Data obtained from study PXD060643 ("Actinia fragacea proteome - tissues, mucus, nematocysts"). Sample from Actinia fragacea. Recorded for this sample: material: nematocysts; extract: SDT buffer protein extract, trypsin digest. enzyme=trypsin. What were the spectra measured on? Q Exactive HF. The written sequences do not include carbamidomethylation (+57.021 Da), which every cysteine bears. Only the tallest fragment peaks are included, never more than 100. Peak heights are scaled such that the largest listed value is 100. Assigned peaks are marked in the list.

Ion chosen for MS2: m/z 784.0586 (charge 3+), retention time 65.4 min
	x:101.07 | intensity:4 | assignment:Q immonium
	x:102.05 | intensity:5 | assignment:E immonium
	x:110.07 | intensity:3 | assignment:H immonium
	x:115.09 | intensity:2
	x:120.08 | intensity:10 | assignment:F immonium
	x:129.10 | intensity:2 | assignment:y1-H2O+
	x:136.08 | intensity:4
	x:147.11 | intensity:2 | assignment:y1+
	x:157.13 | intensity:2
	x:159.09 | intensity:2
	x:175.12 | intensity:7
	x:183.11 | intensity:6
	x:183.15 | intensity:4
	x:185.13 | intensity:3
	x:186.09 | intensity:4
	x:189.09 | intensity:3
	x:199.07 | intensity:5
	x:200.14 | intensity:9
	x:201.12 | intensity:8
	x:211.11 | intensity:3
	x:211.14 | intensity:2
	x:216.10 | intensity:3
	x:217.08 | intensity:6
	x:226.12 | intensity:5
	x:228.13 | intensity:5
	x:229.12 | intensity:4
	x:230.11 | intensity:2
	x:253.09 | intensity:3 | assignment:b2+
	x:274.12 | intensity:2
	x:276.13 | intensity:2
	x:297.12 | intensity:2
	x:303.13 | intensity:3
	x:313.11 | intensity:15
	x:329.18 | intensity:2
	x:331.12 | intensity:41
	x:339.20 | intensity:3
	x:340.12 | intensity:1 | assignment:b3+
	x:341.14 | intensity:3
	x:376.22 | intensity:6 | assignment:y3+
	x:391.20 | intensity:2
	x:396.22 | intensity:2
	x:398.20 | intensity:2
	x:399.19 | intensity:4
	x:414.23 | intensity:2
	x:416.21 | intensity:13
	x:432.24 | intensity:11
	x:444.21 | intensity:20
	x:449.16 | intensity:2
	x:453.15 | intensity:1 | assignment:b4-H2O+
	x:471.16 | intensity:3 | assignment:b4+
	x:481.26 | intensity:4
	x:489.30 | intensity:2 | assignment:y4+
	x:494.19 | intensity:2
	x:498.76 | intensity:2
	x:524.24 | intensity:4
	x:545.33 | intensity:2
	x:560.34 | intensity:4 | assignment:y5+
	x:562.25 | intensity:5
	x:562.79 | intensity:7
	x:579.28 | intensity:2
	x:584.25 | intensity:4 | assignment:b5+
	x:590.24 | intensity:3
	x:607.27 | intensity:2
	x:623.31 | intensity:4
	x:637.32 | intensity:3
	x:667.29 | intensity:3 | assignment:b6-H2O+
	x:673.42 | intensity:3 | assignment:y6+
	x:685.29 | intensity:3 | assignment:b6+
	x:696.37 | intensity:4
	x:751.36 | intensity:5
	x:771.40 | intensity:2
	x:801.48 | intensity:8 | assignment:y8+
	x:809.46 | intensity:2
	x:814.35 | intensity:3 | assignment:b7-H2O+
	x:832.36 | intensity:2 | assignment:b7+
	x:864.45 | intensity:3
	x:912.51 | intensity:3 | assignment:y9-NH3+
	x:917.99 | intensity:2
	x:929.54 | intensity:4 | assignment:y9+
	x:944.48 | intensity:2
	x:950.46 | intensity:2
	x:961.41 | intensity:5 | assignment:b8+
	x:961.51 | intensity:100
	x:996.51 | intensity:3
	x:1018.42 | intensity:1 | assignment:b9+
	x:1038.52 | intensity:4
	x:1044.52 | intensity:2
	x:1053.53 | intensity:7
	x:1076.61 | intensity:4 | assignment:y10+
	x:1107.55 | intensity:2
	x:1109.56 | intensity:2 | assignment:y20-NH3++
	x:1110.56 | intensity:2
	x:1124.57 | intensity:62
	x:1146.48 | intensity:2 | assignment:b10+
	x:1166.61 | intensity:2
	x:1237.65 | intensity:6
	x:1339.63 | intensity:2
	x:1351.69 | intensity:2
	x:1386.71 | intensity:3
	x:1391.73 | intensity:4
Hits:
  DHSMLTFEGQQFQGAIAITQK (prob. 90%)
PTMs: none | Molecular formula: C103H160N28O33S | Calculated monoisotopic mass: 2349.1423 Da | Intensity explained: 16% | Protein: Nuclear transport factor 2 (LOC116304746, A0A6P8IWP2) | Position in protein: 33-53 | Measured neutral mass: 2349.154 Da | Order not fixed by the main ion series: D1-H2, G14-A15, T19-Q20